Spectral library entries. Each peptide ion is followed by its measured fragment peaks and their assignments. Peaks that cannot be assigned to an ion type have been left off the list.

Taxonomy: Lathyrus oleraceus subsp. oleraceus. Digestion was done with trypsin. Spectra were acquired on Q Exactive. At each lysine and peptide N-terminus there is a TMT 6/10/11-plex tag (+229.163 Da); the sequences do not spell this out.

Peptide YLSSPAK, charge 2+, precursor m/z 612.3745
(136.076,5)[imm Y] (230.170,100)[intact tag] (365.238,25)[a1] (376.275,24)[y1] (393.233,42)[b1]
(447.313,4)[y2] (478.323,6)[a2] (506.318,19)[b2] (544.366,44)[y3] (565.357,3)[a3]
(575.340,5)[b3-H2O] (593.349,21)[b3] (631.397,19)[y4] (652.388,8)[a4] (662.372,6)[b4-H2O]
(680.381,17)[b4] (718.430,23)[y5] (831.515,15)[y6] (1223.737,47)[parent]
Match probability: 0.99

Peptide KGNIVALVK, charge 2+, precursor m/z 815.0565
(230.170,44)[intact tag] (376.275,19)[y1] (475.346,9)[y2] (485.825,9)[b5++] (521.844,6)[y8++]
(587.425,10)[b1] (659.466,10)[y4] (758.492,12)[b3] (843.580,8)[a4] (871.576,15)[b4]
(1154.774,14)[b7] (1629.108,100)[parent]
Match probability: 0.98

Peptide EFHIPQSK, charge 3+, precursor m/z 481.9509
(110.072,61)[imm H] (120.081,19)[imm F] (230.170,100)[intact tag] (287.182,6)[y3-H2O++] (322.175,5)[b3++]
(331.218,12)[a1] (359.212,68)[b1] (376.275,84)[y1] (463.308,89)[y2] (478.286,27)[a2]
(506.281,98)[b2] (574.339,11)[y3-NH3] (591.365,21)[y3] (615.344,89)[a3] (643.340,56)[b3]
(688.420,47)[y4] (853.474,9)[b5]
Match probability: 0.99

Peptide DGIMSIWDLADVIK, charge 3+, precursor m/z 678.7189
(159.091,58)[imm W] (185.129,4)[internal LA] (201.123,15)[internal SI] (229.118,6)[internal DL] (230.170,33)[intact tag]
(300.155,4)[internal DLA] (302.113,20)[internal WD] (345.197,7)[b1] (376.275,83)[y1] (402.218,14)[b2]
(487.306,15)[a3] (489.359,77)[y2] (515.301,33)[b3] (588.428,22)[y3] (646.343,54)[b4]
(703.455,23)[y4] (705.381,16)[a5] (715.364,57)[b5-H2O] (733.375,100)[b5] (774.493,8)[y5]
(818.459,8)[a6] (828.446,11)[b6-H2O] (846.458,37)[b6] (1147.565,35)[b8]
Match probability: 0.99